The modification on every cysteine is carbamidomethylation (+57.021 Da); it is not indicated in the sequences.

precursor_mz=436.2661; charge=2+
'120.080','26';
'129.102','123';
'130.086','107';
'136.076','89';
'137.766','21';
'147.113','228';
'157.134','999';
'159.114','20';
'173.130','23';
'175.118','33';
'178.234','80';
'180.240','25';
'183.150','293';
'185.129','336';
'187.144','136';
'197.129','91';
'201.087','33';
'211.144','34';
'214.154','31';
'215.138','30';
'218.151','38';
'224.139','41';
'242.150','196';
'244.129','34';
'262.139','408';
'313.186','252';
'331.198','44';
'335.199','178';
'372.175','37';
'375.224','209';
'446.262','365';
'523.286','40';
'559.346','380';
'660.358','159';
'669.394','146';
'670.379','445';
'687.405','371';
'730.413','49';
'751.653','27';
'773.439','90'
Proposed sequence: ALQLAIDK
Confidence in the match: 0.99
Calculated mass: 870.5175 Da; Matched intensity: 77%; Bonds covered: 6 of 7; From protein: Protein arginine N-methyltransferase (LOC113498157, A0A7E5VZY1); Taxon: Trichoplusia ni; Order not shown by the fragments: A1-L2
Peaks accounted for: 129.102 -> y1-H2O; 130.086 -> y1-NH3; 147.113 -> y1; 157.134 -> a2; 185.129 -> b2; 214.154 -> internal LQ-CO; 242.150 -> internal LQ; 244.129 -> y2-H2O; 262.139 -> y2; 313.186 -> b3; 335.199 -> y6-H2O++; 375.224 -> y3; 446.262 -> y4; 559.346 -> y5; 669.394 -> y6-H2O; 670.379 -> y6-NH3; 687.405 -> y6

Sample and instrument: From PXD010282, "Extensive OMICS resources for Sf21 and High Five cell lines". The study covers Spodoptera frugiperda and Trichoplusia ni. Sample conditions: strain: High Five; material: cells; extract: tryptic peptides, high pH reversed-phase prefractionated; method: MaxQuant Andromeda peak list, HCD FTMS. Protease used: trypsin. Fragment peaks have been charge-reduced to 1+ wherever their charge could be determined.